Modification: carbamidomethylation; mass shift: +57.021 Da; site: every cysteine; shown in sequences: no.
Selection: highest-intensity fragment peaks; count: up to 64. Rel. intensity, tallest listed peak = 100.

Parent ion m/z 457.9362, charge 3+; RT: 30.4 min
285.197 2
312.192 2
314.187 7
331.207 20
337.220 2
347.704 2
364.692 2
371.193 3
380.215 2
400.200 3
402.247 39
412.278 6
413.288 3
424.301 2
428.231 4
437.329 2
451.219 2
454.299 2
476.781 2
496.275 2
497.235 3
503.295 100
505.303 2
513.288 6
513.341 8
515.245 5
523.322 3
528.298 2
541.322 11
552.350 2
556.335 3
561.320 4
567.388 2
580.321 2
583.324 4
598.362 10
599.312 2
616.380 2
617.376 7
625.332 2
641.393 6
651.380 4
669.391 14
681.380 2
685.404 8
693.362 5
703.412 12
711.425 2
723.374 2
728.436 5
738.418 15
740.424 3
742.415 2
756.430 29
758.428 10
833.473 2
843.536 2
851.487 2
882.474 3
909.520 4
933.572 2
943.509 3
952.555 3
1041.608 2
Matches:
#1 KLGLEGASITAVGR (confidence 90%)
PTMs: none | Molecular formula: C59H106N18O19 | Share of listed intensity explained: 66% | Bonds covered: 6 of 13 | Protein: TonB-linked outer membrane protein, SusC/RagA family (SAMN05444388_11434, A0A1M5UKU0) | Organism: Flavobacterium johnsoniae | Measured neutral mass: 1370.787 Da | Order not shown by the fragments: K1-G6, V12-R14
Marked peaks: 314.19: y3-NH3+; 331.21: y3+; 371.19: internal LEGA; 402.25: y4+; 476.78: b10-H2O++; 503.30: y5+; 523.32: b5-H2O+; 528.30: y11-H2O++; 598.36: b6+; 616.38: y6+; 651.38: b7-H2O+; 669.39: b7+; 685.40: y7-H2O+; 703.41: y7+; 728.44: a8+; 738.42: b8-H2O+; 756.43: b8+; 851.49: b9-H2O+; 952.56: b10-H2O+; 1041.61: b11+

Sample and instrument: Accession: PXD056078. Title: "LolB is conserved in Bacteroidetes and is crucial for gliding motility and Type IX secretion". The sample is from Flavobacterium johnsoniae. Digestion enzyme: trypsin. MS/MS acquired on timsTOF Pro.